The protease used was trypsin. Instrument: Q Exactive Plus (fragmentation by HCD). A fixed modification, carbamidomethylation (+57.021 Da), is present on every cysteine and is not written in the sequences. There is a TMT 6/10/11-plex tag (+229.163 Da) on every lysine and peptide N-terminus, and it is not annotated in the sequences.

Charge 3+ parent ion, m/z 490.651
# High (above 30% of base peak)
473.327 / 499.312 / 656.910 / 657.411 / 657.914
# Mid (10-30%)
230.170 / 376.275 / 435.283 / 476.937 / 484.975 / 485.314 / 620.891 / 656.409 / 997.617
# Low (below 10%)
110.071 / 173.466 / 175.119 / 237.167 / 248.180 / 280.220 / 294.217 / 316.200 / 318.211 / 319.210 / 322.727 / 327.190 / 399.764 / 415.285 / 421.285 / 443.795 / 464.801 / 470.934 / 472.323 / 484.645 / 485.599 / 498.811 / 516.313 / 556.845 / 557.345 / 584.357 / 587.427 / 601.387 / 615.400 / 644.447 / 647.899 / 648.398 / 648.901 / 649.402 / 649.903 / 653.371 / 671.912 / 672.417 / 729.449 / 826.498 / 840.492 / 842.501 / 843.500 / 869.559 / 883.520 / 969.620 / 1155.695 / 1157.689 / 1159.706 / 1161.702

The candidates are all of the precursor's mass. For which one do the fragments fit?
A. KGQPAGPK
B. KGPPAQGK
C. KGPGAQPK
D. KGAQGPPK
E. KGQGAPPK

Candidate C.

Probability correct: 99%
Peak assignments: 376.28 y(1) +K; 473.33 y(2) +P; 237.17 y(2)++; 601.39 y(3) +Q; 672.42 y(4) +A; 729.45 y(5) +G; 826.50 y(6) +P; 883.52 y(7) +G; 587.43 b(1) +K; 294.22 b(1)++; 644.45 b(2) +G; 322.73 b(2)++; 399.76 b(4)++ +PG; 869.56 b(5) +A; 435.28 b(5)++; 997.62 b(6) +Q; 499.31 b(6)++; 584.36 y(3)-NH3; 969.62 a(6); 484.65 p-H2O+++; 484.98 p-NH3+++; 230.17 intact tag